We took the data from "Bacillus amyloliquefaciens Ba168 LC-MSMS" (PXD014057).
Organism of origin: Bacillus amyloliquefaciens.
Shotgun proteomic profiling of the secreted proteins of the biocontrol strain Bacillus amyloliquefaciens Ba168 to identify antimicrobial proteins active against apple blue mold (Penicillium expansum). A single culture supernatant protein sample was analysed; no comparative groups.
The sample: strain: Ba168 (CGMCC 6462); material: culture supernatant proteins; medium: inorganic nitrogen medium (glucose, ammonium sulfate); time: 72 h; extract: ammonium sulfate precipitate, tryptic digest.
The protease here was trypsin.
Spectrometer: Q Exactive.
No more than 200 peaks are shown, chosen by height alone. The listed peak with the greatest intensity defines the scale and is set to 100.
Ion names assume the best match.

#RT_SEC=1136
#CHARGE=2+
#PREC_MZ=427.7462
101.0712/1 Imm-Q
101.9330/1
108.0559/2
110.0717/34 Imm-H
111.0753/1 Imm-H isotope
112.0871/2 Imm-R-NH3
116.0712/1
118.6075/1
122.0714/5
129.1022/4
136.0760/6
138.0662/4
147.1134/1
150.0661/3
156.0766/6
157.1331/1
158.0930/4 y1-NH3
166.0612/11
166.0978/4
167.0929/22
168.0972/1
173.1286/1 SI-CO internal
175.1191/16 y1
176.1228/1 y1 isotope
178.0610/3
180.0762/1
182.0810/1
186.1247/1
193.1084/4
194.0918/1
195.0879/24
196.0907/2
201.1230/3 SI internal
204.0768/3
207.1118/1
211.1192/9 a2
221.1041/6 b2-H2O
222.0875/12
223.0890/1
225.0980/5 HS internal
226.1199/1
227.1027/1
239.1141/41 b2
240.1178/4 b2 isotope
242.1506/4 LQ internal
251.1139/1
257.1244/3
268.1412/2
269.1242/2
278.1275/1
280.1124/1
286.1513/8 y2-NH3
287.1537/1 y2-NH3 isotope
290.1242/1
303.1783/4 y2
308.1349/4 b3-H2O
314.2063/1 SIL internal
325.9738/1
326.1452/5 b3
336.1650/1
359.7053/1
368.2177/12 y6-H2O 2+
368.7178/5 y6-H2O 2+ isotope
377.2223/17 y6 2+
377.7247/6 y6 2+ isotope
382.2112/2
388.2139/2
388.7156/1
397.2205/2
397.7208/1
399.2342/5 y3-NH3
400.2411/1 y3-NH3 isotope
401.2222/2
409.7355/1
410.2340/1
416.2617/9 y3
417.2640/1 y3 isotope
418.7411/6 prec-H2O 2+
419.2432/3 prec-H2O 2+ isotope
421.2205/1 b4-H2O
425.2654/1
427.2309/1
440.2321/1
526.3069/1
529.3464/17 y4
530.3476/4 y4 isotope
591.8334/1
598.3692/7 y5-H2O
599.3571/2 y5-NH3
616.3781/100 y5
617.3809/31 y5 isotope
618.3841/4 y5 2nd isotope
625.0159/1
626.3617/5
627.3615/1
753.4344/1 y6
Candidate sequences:
1. THSILQR	99%
PTMs: none
Matched intensity: 70%
Termini: one end was not made by the enzyme
Residues the ladder does not order: none